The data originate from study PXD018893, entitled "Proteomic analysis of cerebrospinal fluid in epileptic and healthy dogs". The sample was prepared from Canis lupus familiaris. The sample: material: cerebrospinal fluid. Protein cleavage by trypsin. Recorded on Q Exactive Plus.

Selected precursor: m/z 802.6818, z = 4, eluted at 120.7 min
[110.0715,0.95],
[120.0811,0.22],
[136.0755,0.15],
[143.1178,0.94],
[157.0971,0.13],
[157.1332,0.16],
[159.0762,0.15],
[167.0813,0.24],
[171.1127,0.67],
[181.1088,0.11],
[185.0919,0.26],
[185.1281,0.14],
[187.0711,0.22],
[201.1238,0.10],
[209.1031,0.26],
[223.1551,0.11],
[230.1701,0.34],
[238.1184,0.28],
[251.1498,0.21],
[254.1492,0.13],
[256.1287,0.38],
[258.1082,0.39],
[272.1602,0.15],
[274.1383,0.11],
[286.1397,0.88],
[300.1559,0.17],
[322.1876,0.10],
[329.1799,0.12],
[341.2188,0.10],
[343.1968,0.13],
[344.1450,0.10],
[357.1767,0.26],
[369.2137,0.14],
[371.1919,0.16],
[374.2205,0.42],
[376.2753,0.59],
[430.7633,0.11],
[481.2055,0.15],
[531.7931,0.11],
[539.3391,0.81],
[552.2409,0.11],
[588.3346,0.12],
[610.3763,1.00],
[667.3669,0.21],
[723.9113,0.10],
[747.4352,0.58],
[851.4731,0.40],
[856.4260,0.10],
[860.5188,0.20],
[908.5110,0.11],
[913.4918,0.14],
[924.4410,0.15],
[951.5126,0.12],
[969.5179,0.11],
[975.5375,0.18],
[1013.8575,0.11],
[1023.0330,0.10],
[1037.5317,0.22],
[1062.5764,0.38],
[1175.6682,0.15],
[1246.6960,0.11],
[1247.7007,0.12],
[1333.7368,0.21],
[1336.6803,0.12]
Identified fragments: Imm-H 110.0715 | Imm-Y 136.0755 | a2 143.1178 | int. PS-CO 157.0971 | int. AL-CO 157.1332 | int. SA 159.0762 | int. PS-H2O 167.0813 | b2 171.1127 | int. AH-CO 181.1088 | int. PS 185.0919 | int. AL 185.1281 | int. AD 187.0711 | int. LS 201.1238 | int. AH 209.1031 | int. HL-CO 223.1551 | intact tag 230.1701 | int. PSA-H2O 238.1184 | int. HL 251.1498 | int. TAV-H2O 254.1492 | int. PSA 256.1287 | int. ADA 258.1082 | int. TAV 272.1602 | int. TTA 274.1383 | b3 286.1397 | int. DAL 300.1559 | int. AHL 322.1876 | a4 329.1799 | int. TAVA 343.1968 | int. LDD 344.1450 | b4 357.1767 | int. LPSA 369.2137 | int. ADAL 371.1919 | y4++ 374.2205 | y1 376.2753 | y5++ 430.7633 | int. HLDD 481.2055 | y7++ 531.7931 | y2 539.3391 | y8++ 588.3346 | y3 610.3763 | y10++ 667.3669 | y11++ 723.9113 | y4 747.4352 | y14++ 851.4731 | y5 860.5188 | b10 913.4918 | y6 975.5375 | y17++ 1023.0330 | y7 1062.5764 | y8 1175.6682 | y9 1246.6960 | y9 iso1 1247.7007 | y10 1333.7368
Top candidate: VADALTTAVAHLDDLPSALSALSDLHAYK[TMT6plex]
Assignment confidence: firm, 99%
Elemental formula: C140[13C]4H232N35[15N]O46; Calculated mass: 3206.7026 Da; Matched intensity: 91%; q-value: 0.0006; Organism: Canis lupus; Precursor neutral mass: 3206.698 Da; Order not fixed by the main ion series: V1-A2, L5-A10, H11-L12, D13-L15, P16-A18